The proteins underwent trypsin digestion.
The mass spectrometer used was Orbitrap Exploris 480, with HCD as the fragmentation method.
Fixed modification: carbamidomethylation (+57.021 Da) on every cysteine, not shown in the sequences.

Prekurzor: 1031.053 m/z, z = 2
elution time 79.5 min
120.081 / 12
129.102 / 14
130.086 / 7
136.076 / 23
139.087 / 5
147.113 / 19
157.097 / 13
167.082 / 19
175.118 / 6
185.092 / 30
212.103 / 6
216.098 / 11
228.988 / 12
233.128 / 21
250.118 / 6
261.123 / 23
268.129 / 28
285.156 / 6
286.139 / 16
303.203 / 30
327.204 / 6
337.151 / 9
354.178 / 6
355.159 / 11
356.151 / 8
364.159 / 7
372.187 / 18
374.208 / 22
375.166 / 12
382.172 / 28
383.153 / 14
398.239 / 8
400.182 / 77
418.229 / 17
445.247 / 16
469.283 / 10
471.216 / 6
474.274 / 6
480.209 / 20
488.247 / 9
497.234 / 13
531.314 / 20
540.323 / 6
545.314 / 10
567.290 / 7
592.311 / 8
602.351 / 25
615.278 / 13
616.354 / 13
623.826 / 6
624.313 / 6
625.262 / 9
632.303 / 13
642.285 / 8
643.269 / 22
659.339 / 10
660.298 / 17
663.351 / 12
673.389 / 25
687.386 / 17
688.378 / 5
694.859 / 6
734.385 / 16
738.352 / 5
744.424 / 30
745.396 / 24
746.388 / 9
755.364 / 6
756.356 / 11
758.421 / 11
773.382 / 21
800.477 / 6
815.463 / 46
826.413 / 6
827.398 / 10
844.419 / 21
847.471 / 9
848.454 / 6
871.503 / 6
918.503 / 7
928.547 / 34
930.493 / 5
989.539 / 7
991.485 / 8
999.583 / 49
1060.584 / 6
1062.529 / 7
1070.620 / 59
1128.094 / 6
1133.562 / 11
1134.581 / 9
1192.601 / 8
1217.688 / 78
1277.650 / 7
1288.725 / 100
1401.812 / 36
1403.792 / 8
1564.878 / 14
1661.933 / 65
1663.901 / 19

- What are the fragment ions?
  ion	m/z
F immonium	120.081
y1-H2O	129.102
y1-NH3	130.086
Y immonium	136.076
y1	147.113
a2	157.097
b2-H2O	167.082
b2	185.092
internal NP	212.103
internal TN	216.098
internal PY-CO	233.128
internal PY	261.123
b3-H2O	268.129
internal AAAA	285.156
b3	286.139
y3	303.203
internal AAIA	327.204
a4	372.187
internal PYL	374.208
internal NPY	375.166
b4-H2O	382.172
b4-NH3	383.153
b4	400.182
y4	418.229
internal PYLA	445.247
b5-NH3	480.209
internal NPYL	488.247
b5	497.234
y5	531.314
internal PYLAF	592.311
y6	602.351
a6	632.303
b6-H2O	642.285
b6-NH3	643.269
b6	660.298
internal PYLAFA	663.351
y7	673.389
y8	744.424
b7-NH3	756.356
b7	773.382
y9	815.463
b8-H2O	826.413
b8-NH3	827.398
b8	844.419
y10	928.547
y19-NH3++	930.493
b9	991.485
y11	999.583
b10	1062.529
y12	1070.620
b11	1133.562
y13	1217.688
y14	1288.725
y15	1401.812
y16	1564.878
y17	1661.933

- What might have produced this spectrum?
  PSTNPYLAFAAIAAAALDGVK
Confidence: 99%

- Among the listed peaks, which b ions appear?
  b2, b3, b4, b5, b6, b7, b8, b9, b10 and b11.

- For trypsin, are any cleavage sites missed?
  Count: 0.